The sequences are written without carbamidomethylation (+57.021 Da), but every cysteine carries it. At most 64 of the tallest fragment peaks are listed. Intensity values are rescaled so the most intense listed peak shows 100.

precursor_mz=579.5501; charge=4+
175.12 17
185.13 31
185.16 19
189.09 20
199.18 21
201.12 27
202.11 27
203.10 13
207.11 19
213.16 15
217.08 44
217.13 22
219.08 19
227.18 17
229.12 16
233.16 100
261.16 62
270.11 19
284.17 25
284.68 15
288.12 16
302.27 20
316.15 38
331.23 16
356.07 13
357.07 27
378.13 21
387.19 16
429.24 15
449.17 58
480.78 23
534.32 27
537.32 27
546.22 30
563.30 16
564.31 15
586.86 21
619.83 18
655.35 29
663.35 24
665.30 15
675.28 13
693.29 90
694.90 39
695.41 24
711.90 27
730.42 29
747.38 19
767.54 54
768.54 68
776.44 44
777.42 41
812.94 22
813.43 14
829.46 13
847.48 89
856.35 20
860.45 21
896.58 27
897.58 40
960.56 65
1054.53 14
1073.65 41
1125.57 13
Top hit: TEM[+15.9949]APFYASEVLLALEHLHK
Probability correct: 99%
Also possible: -
PTMs: oxidation on M3 | Mass error: +2.0 ppm | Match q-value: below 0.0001 | From protein: Uncharacterized protein (Esi_0094_0056, D7G915) | Protein's organism: Ectocarpus siliculosus | Observed mass: 2314.171 Da
Peak labels:
203.10,a2+
270.11,int. ASE-H2O
284.17,y2+
288.12,int. ASE
316.15,int. SEV
378.13,b3+
429.24,int. SEVL
449.17,b4+
480.78,y8++
534.32,y4+
537.32,y9++
546.22,b5+
586.86,y10++
663.35,y5+
665.30,a6+
675.28,b6-H2O+
693.29,b6+
694.90,y12++
730.42,y13++
776.44,y6+
829.46,y7-H2O+
847.48,y7+
856.35,b7+
960.56,y8+
1073.65,y9+

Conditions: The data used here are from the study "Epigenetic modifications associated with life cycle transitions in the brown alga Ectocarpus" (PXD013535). Material from Ectocarpus siliculosus was analysed. Recorded for this sample: strain: Ec32; material: histones from isolated nuclei; extract: acid-extracted histones, SDS-PAGE gel band, protease digest. The peptides come from proteins digested with trypsin. The spectra come from Q Exactive HF-X, and fragmentation was by HCD.